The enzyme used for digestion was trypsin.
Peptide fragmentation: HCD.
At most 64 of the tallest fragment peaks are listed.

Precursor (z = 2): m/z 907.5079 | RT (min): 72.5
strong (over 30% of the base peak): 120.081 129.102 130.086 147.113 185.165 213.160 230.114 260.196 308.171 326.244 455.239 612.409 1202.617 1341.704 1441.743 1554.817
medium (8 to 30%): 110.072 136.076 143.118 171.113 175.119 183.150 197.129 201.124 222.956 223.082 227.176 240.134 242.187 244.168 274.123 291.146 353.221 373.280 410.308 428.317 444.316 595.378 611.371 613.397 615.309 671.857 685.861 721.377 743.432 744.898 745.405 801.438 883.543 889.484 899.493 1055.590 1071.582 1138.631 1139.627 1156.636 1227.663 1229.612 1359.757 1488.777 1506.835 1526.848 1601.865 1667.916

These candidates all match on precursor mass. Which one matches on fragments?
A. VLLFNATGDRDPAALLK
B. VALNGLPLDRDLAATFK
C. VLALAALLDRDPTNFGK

The peptide is VLLFNATGDRDPAALLK (A). How many b and y ions match? 22 for A, 4 for B and 5 for C.

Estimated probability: 90%
Assigned peaks:
  120.081 F immonium
  129.102 y1-18
  130.086 y1-17
  147.113 y1
  185.165 a2
  213.160 b2
  227.176 int LL
  230.114 int ATG
  240.134 int PAA
  242.187 y2-18
  260.196 y2
  326.244 b3
  353.221 int PAAL
  373.280 y3
  444.316 y4
  595.378 y6-17
  612.409 y6
  685.861 b13^2
  721.377 b14^2
  744.898 y14^2
  745.405 y14^2 M+1
  801.438 y15^2
  883.543 y8
  1055.590 y10
  1138.631 y11-18
  1139.627 y11-17
  1156.636 y11
  1202.617 b11
  1227.663 y12
  1341.704 y13
  1441.743 b14
  1488.777 y14
  1554.817 b15
  1601.865 y15
  1667.916 b16